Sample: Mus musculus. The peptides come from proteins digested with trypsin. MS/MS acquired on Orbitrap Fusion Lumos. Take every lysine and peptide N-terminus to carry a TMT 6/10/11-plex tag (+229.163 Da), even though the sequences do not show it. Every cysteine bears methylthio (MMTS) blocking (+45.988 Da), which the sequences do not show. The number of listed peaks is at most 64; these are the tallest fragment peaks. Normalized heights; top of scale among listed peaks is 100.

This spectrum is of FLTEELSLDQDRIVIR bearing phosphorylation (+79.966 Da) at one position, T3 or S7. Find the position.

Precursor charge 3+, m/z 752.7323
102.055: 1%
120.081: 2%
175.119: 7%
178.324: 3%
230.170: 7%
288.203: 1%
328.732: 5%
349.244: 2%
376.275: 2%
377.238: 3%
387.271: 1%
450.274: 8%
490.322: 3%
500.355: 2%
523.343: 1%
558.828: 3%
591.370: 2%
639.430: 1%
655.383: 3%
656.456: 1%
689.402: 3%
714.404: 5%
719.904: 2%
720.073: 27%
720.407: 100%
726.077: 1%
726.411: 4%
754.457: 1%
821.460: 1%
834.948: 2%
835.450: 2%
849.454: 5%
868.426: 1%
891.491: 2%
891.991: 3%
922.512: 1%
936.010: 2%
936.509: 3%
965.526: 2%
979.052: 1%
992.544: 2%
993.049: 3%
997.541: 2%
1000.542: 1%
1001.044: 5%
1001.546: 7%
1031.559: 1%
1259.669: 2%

FLTEELS[Phospho]LDQDRIVIR, modified at S7. Fits S7, not T3: b3 at 591.370 and b5 at 849.454.

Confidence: 99%
Peak labels: [(175.119, "y1"), (288.203, "y2"), (387.271, "y3"), (500.355, "y4"), (656.456, "y5"), (328.732, "y5^2"), (450.274, "y7^2"), (377.238, "b1"), (490.322, "b2"), (591.370, "b3"), (720.407, "b4"), (849.454, "b5"), (639.430, "y5-17"), (754.457, "y6-17"), (997.541, "y8-17"), (655.383, "y11-98^2"), (719.904, "y12-98^2"), (834.948, "y14-98^2"), (891.491, "y15-98^2"), (1031.559, "b7-98"), (1259.669, "b9-98"), (936.010, "b14-98^2"), (992.544, "b15-98^2"), (349.244, "a1"), (821.460, "a5"), (720.073, "parent-98^3"), (102.055, "imm. E"), (120.081, "imm. F"), (230.170, "intact tag"), (835.450, "y14-98^2 iso1"), (891.991, "y15-98^2 iso1"), (936.509, "b14-98^2 iso1"), (993.049, "b15-98^2 iso1")]